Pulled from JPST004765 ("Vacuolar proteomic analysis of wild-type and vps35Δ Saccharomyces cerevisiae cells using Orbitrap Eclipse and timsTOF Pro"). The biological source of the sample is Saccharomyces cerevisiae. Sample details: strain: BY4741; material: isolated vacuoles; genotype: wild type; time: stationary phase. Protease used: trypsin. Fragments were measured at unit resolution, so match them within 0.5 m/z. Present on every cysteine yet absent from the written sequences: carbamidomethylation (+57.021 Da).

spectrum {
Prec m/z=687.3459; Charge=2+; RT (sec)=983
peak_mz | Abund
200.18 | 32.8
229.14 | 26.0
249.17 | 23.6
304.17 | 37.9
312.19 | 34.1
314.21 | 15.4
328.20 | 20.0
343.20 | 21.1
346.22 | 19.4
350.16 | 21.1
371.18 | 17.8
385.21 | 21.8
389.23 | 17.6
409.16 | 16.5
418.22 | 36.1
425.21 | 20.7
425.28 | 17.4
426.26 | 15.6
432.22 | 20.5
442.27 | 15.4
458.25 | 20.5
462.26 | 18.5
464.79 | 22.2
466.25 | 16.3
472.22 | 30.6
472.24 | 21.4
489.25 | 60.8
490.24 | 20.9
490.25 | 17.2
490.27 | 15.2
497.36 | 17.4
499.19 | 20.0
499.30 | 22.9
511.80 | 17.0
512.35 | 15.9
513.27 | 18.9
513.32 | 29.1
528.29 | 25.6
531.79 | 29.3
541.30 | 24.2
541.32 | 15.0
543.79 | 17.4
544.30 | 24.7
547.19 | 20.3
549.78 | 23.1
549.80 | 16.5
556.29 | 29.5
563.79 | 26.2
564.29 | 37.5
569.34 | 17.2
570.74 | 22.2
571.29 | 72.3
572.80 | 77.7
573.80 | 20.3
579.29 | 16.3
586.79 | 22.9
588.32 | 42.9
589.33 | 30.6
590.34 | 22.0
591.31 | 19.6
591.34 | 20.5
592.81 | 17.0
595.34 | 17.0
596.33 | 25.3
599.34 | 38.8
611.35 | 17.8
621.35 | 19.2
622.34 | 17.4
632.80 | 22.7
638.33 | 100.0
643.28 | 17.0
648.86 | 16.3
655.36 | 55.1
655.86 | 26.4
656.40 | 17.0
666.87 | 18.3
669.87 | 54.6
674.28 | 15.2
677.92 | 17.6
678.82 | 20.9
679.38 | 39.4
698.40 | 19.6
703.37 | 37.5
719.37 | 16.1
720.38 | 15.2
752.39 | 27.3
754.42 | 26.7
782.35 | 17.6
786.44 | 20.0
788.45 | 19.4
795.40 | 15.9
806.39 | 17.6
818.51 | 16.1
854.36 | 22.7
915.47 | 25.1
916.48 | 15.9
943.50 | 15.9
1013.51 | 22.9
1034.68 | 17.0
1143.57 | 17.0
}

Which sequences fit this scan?
GVM(ox)NAVNNVNNVI [90%]

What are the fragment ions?
489.25 b(5); 588.32 b(6); 304.17 b(3); 418.22 b(4); 472.22 b(5)-NH3; 915.47 b(9); 490.24 b(5) isotope; 786.44 y(7); 1143.57 b(11); 916.48 b(9) isotope; 442.27 y(4)-NH3

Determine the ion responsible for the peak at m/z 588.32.
The ion b(6) gives the peak at m/z 588.32; it corresponds to the first 6 residues (GVMNAV), charge 1+.